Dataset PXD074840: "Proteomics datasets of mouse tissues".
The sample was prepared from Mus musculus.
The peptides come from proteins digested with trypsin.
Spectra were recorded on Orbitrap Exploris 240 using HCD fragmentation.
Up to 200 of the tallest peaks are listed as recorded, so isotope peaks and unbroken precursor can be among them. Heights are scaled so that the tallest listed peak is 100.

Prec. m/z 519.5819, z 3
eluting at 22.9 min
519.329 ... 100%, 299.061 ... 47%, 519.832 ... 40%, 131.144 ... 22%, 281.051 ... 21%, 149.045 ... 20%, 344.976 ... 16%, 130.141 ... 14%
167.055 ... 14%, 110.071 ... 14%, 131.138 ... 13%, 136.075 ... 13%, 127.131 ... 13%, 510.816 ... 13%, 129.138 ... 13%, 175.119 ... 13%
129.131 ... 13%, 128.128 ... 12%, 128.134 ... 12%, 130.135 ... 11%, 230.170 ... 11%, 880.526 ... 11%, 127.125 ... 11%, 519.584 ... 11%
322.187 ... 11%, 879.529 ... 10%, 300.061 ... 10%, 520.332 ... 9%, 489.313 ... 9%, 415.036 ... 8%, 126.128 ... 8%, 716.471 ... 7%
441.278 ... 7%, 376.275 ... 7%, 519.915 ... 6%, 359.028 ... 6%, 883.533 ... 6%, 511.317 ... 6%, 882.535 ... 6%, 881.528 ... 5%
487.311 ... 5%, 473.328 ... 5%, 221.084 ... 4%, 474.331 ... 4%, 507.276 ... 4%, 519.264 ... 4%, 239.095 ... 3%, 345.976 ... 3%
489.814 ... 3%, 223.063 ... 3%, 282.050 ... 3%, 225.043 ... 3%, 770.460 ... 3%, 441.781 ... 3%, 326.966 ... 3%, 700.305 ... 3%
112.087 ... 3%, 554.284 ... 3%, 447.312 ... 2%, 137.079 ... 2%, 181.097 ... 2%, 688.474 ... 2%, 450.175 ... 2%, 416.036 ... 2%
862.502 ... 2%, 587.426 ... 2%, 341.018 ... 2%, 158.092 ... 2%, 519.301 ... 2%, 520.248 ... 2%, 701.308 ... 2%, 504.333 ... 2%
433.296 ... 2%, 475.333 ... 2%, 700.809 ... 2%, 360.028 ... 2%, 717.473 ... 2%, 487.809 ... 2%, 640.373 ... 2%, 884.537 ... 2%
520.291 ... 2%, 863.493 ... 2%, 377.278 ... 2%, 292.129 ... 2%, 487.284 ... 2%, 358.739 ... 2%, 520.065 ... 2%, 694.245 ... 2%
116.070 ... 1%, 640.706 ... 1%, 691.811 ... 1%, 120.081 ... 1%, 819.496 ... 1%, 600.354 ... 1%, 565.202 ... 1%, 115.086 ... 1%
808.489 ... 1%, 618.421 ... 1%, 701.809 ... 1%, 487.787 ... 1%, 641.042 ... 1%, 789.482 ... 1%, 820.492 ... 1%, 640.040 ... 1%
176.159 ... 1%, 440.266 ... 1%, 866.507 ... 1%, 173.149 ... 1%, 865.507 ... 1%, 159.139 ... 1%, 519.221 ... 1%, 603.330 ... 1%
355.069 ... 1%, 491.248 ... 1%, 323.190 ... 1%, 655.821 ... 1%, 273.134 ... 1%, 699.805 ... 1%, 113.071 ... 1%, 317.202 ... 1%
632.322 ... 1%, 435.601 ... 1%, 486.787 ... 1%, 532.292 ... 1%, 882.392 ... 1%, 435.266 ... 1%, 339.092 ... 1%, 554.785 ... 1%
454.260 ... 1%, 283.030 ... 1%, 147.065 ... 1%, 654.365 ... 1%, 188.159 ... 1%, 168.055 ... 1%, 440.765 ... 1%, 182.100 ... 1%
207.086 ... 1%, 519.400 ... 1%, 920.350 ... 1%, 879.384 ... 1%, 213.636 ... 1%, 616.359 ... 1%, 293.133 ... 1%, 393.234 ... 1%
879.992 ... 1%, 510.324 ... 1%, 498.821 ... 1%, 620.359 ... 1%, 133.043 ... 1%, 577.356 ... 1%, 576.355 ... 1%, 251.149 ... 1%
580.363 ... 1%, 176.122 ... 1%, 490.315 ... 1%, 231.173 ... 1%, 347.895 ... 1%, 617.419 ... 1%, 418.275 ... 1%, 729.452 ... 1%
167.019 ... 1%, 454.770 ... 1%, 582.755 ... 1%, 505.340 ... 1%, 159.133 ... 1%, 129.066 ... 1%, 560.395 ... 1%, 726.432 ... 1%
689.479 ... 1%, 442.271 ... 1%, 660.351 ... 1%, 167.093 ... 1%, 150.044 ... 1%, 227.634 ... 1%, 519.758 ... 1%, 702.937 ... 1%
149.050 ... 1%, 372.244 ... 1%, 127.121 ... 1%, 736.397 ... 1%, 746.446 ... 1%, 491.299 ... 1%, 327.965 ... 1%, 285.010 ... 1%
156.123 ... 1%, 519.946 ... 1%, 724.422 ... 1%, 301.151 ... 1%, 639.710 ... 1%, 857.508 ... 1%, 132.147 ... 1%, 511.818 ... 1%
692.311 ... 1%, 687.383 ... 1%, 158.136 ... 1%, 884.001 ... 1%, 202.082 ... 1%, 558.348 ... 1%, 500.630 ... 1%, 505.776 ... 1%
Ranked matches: {"(+229.16)-YNISREDC(+57.02)DR": "90%"}
Bond coverage: 7 of 9
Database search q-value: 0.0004
From protein: 3-ketoacyl-CoA thiolase, mitochondrial (Acaa2, Q8BWT1)
Stretches of unproven order: S4-R5, C8-D9
Fragment ions:
112.087,imm(R-NH3)
126.128,reporter ion
127.121,reporter ion
127.125,reporter ion
127.131,reporter ion
128.128,reporter ion
128.134,reporter ion
129.131,reporter ion
129.138,reporter ion
130.135,reporter ion
130.141,reporter ion
131.138,reporter ion
131.144,reporter ion
132.147,reporter ion 13C
133.043,imm(C(cam))
136.075,imm(Y)
137.079,imm(Y) 13C
158.092,y1-NH3
175.119,y1
176.122,y1 13C
230.170,intact tag
231.173,intact tag 13C
393.234,b1
450.175,y3
507.276,b2
519.584,p+++
519.915,p+++ 13C
520.248,p+++ 13C2
554.284,b7++
554.785,b7++ 13C
565.202,y4
582.755,y9++
603.330,b3-NH3
620.359,b3
691.811,b9++
692.311,b9++ 13C
694.245,y5
863.493,b5
920.350,y7-NH3